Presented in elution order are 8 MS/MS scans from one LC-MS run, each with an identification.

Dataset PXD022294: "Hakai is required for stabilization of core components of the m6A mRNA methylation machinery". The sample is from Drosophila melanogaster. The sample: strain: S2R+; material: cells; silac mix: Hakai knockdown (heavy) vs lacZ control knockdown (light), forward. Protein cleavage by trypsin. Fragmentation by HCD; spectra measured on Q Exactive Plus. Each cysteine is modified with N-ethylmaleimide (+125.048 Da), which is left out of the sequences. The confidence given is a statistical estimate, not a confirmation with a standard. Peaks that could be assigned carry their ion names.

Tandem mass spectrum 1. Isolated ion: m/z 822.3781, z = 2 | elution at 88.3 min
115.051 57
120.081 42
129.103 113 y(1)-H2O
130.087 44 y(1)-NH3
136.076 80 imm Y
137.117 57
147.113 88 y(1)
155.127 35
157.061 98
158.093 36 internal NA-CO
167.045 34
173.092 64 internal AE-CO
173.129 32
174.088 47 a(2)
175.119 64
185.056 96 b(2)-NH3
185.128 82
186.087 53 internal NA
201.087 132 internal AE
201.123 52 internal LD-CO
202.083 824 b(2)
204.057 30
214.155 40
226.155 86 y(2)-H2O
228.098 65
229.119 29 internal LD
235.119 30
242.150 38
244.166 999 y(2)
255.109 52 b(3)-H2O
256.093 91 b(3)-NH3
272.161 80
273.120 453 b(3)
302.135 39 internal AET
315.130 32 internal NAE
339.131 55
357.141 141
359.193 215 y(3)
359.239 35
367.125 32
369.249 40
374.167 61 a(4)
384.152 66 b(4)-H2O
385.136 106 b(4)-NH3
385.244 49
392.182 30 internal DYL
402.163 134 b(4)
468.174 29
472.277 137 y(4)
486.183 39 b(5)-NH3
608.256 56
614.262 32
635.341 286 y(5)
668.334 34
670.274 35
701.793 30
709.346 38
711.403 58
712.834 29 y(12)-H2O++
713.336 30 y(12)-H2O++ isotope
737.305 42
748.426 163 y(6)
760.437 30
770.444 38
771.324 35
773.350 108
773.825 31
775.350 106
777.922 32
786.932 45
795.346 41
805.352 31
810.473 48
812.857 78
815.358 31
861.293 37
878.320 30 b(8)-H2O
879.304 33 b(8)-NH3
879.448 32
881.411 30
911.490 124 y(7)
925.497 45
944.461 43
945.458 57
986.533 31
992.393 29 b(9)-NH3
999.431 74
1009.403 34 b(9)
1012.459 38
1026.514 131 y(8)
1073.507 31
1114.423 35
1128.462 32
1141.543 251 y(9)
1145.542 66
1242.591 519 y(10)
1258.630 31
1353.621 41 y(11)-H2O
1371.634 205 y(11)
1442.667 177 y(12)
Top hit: SNAETDDYLYLDPK
Confidence: firm
Theoretical neutral mass: 1642.7362 Da
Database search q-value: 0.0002
Source protein: Protein sly1 homolog (Slh, Q24179)

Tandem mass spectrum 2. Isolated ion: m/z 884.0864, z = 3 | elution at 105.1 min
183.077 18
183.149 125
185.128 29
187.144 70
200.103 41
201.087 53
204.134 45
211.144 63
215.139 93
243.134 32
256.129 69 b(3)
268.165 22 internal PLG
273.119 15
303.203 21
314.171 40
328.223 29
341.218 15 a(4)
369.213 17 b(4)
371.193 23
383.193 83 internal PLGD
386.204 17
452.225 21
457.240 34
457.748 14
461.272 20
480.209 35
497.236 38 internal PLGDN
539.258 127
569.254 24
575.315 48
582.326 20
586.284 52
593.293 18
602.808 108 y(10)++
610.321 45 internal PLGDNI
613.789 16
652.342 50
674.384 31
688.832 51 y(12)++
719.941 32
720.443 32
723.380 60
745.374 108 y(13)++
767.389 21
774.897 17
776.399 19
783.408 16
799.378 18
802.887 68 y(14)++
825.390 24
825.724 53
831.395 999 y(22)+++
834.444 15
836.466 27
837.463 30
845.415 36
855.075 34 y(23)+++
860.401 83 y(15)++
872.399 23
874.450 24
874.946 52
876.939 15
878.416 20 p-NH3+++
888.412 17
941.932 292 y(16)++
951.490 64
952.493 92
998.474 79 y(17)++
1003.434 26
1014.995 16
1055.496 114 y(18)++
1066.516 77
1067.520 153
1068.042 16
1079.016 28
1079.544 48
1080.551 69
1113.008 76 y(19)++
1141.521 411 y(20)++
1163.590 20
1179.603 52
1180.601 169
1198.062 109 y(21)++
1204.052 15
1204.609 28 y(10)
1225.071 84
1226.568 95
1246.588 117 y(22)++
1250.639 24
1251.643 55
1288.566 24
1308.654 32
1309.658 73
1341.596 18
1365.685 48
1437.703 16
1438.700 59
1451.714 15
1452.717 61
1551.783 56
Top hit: SAPLGDNIYDDIGDYQPSATRPER
Confidence: firm
Theoretical neutral mass: 2649.2307 Da
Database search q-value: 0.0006
Source protein: Beag (beag, Q9VHH8)

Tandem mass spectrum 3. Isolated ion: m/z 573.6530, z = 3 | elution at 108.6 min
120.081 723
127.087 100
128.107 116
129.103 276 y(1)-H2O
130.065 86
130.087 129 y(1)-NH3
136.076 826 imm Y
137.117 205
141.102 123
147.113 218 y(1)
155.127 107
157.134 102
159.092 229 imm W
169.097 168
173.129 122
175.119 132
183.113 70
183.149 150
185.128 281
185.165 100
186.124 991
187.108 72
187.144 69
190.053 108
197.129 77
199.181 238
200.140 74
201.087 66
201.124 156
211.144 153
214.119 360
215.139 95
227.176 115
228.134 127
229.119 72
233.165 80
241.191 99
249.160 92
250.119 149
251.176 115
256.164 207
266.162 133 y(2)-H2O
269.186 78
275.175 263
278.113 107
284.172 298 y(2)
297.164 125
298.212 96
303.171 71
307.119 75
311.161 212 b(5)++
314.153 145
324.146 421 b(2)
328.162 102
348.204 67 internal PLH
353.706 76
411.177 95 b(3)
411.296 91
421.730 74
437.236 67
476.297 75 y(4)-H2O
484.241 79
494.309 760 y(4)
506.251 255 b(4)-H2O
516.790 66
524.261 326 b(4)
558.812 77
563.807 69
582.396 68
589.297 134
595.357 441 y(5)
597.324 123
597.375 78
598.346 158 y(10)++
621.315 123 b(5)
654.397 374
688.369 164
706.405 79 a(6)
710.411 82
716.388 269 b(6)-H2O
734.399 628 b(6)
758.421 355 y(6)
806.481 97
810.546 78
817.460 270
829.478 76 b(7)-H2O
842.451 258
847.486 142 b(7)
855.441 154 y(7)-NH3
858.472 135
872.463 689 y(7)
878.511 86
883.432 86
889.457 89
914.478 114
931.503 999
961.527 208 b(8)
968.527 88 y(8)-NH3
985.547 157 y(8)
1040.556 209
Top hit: WHSIPLLNYTPLHK
Confidence: good
Theoretical neutral mass: 1717.9304 Da
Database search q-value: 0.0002
Source protein: Mini-chromosome maintenance complex-binding protein (CG3430, Q9VM60)

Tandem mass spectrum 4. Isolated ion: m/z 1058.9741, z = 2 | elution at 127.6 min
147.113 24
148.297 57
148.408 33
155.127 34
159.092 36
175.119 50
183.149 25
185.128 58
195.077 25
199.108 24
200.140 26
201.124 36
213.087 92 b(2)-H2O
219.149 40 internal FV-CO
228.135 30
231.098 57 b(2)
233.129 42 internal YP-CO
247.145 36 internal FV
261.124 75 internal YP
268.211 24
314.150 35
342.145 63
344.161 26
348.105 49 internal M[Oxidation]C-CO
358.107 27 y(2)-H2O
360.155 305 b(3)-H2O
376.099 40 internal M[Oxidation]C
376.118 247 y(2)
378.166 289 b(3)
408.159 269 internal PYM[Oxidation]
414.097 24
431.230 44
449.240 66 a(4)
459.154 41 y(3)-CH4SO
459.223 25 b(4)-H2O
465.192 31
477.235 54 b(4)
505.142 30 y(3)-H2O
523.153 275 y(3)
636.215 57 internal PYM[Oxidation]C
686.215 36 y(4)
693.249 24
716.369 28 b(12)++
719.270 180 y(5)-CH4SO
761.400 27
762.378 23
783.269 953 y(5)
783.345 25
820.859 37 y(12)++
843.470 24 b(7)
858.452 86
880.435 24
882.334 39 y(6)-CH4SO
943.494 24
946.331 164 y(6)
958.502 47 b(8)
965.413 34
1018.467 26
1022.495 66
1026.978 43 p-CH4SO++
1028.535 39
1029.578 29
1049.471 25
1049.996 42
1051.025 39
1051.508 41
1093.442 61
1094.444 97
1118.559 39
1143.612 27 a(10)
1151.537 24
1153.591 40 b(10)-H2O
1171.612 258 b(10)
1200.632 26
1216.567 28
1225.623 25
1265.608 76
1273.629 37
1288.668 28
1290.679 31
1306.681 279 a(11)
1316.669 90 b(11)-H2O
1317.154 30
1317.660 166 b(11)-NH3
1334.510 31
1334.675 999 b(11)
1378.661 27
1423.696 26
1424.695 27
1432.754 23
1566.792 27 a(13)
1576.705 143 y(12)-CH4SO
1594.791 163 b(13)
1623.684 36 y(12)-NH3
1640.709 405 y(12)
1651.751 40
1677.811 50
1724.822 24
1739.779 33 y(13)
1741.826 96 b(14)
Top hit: ETFVPLRDVNYPYM[Oxidation]CE
Confidence: firm
Theoretical neutral mass: 2115.9282 Da
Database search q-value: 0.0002
Source protein: Multifunctional fusion protein (P5CDh1, Q8T3P0)

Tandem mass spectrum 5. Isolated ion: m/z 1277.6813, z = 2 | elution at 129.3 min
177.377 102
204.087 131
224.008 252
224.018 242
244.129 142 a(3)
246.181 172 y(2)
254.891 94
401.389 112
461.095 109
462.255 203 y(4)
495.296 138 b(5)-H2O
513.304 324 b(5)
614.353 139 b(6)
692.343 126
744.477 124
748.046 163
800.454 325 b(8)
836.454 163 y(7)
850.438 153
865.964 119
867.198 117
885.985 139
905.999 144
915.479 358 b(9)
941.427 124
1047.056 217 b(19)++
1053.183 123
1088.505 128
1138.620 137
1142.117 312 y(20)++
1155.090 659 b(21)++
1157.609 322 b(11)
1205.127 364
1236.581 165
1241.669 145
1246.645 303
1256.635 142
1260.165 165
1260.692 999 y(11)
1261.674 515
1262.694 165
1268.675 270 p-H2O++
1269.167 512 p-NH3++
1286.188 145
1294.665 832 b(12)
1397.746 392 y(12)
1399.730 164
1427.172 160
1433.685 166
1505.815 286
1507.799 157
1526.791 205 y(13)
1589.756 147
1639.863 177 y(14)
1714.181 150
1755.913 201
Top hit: GVDKITSVDLEHPEVVNFITDVK
Confidence: firm
Theoretical neutral mass: 2553.3326 Da
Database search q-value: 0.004
Source protein: Ligatin (eIF2D, Q9GU72)

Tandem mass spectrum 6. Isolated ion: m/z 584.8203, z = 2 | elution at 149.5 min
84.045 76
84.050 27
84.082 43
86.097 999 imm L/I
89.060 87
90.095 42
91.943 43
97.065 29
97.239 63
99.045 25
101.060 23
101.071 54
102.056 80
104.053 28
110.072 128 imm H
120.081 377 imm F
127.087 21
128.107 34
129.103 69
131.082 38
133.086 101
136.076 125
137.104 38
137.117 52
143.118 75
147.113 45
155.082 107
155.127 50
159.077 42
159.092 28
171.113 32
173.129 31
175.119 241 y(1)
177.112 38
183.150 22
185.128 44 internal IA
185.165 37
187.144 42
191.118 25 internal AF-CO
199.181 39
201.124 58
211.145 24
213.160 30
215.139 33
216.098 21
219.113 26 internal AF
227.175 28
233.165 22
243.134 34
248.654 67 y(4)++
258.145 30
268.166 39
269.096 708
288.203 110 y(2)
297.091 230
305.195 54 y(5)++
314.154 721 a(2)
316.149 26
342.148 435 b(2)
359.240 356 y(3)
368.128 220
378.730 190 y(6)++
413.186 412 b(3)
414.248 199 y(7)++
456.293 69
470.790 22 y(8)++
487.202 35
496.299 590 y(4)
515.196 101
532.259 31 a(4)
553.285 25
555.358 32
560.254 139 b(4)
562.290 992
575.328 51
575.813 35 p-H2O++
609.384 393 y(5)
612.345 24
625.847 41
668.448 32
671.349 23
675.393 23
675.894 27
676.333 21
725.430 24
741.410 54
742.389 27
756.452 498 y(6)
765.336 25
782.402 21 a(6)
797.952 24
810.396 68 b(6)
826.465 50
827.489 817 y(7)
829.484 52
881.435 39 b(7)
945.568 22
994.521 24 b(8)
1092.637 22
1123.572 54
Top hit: CIAFLHALR
Confidence: firm
Theoretical neutral mass: 1167.6223 Da
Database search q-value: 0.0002

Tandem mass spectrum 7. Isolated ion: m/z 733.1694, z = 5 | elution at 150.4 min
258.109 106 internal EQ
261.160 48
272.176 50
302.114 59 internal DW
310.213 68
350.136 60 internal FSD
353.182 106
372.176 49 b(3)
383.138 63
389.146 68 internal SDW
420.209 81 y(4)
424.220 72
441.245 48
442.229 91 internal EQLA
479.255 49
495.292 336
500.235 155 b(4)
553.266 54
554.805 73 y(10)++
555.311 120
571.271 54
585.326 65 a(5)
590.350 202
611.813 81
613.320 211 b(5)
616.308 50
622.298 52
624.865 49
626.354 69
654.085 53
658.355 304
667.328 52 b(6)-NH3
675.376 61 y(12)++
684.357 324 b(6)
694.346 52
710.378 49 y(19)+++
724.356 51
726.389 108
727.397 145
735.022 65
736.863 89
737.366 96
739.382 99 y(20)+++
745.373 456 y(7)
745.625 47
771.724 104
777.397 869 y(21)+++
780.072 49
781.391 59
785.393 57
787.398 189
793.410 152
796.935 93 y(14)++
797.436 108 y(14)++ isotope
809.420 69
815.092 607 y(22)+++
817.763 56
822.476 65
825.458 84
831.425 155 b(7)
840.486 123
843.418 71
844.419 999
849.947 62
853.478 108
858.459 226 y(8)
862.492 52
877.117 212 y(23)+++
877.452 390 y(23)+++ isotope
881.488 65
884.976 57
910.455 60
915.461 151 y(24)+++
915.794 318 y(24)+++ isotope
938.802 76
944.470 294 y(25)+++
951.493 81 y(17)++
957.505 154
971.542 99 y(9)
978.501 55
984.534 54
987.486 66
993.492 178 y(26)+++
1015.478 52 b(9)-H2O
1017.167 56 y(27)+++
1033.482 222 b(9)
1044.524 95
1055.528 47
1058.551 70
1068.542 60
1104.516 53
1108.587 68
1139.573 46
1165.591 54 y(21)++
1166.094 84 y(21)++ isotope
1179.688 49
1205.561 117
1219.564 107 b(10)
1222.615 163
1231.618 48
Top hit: LEEQLAFSDWINSNLGHDKDLQHLLPIDSEGK
Confidence: firm
Theoretical neutral mass: 3660.8060 Da
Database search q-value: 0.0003

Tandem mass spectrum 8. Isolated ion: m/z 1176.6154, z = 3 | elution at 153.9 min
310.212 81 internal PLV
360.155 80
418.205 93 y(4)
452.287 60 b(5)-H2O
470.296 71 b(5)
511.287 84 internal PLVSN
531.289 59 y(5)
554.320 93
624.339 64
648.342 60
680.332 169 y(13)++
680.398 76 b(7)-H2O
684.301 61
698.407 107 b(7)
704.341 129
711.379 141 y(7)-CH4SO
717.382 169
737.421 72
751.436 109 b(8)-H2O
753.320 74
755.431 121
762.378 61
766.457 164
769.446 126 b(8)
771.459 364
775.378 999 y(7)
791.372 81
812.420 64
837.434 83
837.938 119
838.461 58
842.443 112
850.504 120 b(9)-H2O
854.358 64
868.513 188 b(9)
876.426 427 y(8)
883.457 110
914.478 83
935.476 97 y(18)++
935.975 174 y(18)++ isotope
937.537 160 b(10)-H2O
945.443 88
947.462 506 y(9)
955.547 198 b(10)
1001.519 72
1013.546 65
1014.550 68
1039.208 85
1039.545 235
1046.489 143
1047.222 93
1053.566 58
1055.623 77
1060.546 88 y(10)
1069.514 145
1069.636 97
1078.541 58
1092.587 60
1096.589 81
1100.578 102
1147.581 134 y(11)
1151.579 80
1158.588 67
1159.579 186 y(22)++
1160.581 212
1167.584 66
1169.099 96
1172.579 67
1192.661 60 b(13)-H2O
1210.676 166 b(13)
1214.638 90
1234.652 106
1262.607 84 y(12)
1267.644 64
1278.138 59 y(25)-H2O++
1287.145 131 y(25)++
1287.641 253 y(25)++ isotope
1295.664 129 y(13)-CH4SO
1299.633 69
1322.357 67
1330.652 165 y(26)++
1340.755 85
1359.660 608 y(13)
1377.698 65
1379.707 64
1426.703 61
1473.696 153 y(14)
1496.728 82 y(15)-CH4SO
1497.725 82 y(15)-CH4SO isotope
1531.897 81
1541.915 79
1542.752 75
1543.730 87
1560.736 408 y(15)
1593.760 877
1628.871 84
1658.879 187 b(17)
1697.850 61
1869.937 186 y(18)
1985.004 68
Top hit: LGSVLLDAVSPGTPFGFPLVSNPDSLATPM[Oxidation]LGGER
Confidence: firm
Theoretical neutral mass: 3526.8018 Da
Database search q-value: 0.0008
Source protein: Ubiquitin carboxyl-terminal hydrolase 30 homolog (Usp30, Q9W462)